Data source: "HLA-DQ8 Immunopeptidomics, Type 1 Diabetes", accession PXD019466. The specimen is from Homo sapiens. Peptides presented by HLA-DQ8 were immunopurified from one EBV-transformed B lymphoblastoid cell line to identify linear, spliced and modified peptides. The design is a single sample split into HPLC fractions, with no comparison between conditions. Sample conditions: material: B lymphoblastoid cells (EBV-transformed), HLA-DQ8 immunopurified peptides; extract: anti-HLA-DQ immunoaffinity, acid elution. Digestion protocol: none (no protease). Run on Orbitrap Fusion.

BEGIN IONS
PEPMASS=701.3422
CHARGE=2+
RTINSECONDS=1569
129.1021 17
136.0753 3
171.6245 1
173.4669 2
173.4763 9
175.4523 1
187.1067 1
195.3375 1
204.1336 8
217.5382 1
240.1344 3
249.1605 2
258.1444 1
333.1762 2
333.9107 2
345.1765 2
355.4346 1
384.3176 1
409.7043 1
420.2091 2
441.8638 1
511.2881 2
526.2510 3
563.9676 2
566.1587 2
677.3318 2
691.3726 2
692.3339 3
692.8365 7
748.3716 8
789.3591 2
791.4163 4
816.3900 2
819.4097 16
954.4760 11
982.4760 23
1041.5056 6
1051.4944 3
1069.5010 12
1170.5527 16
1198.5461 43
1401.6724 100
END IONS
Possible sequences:
1. SGRAGFTAAYSEKG 90%
Modified residues: none | Molecular formula: C60H92N18O21 | Matched intensity: 82% | Backbone bonds with an ion: 6 of 13 | Taxon: Homo sapiens | Residues whose order the peaks leave open: S1-T7, K13-G14
Annotated peaks: 1401.6724 parent, 1198.5461 b_12, 982.4760 b_10, 819.4097 b_9, 1170.5527 a_12, 1069.5010 b_11, 954.4760 a_10, 204.1336 y_2, 748.3716 b_8, 1041.5056 a_11, 791.4163 a_9, 692.3339 parent-18(2+), 1051.4944 b_11-18, 136.0753 Y immonium, 240.1344 internal EK-18, 526.2510 b_11-18(2+), 420.2091 y_4, 677.3318 b_7, 333.1762 y_3, 345.1765 internal SEK, 258.1444 internal EK, 187.1067 y_2-17